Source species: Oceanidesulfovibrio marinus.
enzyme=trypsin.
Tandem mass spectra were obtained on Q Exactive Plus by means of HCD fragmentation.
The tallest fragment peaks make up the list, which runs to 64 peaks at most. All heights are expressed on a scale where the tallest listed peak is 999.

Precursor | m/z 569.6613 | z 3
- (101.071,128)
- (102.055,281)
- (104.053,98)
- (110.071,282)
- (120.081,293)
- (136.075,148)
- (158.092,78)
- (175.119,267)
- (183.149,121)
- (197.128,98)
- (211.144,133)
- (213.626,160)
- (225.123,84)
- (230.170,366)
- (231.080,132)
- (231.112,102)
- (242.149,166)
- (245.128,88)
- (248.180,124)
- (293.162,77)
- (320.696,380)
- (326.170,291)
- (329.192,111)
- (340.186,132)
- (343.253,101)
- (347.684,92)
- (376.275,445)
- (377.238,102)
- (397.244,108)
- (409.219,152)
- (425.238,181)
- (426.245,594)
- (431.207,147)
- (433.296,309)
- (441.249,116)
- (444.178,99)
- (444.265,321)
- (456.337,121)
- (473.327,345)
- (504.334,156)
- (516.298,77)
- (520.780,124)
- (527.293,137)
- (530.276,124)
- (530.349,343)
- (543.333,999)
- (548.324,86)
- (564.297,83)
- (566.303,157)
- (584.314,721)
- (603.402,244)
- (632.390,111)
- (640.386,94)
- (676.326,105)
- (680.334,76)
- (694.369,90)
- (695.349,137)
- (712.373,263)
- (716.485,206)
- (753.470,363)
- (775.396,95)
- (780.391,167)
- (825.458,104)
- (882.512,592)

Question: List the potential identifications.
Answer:
- [TMT6plex]-VDVPIELQGTPPGR: 0.99

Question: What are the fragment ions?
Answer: y1 (175.119); y3 (329.192); y4 (426.245); y4^2 (213.626); y5 (527.293); y6 (584.314); y7 (712.373); y8 (825.458); b2 (444.265); b3 (543.333); b4 (640.386); b5 (753.470); b6 (882.512); y1-17 (158.092); y4-17 (409.219); y6-18 (566.303); y7-17 (695.349); y7-18^2 (347.684); int PI-28 (183.149); int VP (197.128); int PI (211.144); int LQ (242.149); int PIE (340.186); int DVPI (425.238); imm. Q (101.071); imm. E (102.055); tag ion (230.170)
Probable co-eluting peptide: [TMT6plex]-SAQC[Carbamidomethyl]VVVEDAISGVQAGK[TMT6plex] [z=4] - y1 (376.275); y2 (433.296); y3 (504.334); b3 (516.298); y4 (632.390); b4 (676.326); b5 (775.396)